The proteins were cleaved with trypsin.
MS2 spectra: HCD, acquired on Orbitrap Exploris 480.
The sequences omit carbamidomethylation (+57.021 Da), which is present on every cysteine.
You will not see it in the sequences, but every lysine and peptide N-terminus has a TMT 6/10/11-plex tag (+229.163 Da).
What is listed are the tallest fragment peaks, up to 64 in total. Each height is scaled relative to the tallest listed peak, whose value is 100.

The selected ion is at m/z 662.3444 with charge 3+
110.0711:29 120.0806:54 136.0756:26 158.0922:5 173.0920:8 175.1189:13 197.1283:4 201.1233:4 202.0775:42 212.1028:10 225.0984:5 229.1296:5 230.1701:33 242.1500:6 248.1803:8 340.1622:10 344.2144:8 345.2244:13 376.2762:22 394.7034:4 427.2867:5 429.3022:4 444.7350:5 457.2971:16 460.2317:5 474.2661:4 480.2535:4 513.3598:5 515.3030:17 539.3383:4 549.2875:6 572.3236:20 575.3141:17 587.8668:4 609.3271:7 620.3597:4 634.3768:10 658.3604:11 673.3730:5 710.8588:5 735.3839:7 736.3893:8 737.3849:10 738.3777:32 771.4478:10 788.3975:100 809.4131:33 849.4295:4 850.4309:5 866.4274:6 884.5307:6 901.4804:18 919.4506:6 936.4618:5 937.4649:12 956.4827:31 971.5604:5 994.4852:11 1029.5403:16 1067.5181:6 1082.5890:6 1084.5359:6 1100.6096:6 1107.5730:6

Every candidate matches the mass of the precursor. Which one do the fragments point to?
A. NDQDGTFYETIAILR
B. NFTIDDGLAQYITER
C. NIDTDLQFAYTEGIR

Pick C, NIDTDLQFAYTEGIR.

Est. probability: 99%
Marked peaks:
175.12: y1
345.22: y3
474.27: y4
575.31: y5
738.38: y6
809.41: y7
956.48: y8
1084.54: y9
344.21: b1
457.30: b2
572.32: b3
673.37: b4
788.40: b5
901.48: b6
1029.54: b7
158.09: y1-NH3
1067.52: y9-NH3
429.30: a2
242.15: internal LQ
120.08: immonium F
136.08: immonium Y
230.17: whole tag